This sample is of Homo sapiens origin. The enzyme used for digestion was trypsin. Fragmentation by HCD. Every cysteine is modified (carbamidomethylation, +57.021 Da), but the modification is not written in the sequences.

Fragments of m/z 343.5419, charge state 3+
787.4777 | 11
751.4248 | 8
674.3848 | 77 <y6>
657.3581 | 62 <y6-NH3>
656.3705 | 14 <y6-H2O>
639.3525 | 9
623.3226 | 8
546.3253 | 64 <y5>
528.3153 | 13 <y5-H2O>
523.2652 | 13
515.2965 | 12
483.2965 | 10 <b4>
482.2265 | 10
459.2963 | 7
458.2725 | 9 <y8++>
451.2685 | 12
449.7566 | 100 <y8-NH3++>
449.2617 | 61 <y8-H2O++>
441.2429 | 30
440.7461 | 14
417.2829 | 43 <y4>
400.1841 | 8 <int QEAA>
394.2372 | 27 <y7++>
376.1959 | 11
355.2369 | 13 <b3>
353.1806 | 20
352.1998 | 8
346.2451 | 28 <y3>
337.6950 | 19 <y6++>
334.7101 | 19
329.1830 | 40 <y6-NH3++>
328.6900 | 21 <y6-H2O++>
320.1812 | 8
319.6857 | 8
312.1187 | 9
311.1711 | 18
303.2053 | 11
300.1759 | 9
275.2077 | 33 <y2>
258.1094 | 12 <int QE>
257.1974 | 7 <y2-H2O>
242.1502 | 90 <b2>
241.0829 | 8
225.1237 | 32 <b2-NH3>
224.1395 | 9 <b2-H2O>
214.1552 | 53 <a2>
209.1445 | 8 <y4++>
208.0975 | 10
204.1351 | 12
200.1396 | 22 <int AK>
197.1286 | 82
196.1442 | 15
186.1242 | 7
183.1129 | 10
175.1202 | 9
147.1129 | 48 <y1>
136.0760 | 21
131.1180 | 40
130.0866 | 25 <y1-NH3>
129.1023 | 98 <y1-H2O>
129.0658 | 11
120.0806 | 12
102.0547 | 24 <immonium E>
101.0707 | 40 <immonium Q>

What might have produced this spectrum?
IQIQEAAKK
Confidence: near certain, 99%

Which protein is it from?
Testican-2 (SPOCK2, Q92563), residues 320 to 328.

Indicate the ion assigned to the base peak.
m/z 449.7566, ion y8-NH3++, the last 8 residues (QIQEAAKK), charge 2+ after loss of ammonia.

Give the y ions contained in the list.
y1, y2, y3, y4, y5, y6, y7 and y8.